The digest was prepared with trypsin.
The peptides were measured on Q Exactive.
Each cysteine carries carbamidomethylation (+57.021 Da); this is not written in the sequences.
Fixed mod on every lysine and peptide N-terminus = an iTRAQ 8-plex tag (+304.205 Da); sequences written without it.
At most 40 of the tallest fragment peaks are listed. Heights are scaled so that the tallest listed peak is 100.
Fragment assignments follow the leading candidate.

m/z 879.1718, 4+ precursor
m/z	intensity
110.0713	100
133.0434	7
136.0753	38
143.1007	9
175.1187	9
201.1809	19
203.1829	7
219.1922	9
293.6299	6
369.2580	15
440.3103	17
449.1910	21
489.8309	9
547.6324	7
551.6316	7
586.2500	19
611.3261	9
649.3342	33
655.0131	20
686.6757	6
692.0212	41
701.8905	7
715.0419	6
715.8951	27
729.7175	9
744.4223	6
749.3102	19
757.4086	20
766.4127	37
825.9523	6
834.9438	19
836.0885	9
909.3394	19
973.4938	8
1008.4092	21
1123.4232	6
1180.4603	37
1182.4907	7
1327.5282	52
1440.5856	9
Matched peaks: none made
Suggested sequence: no confident match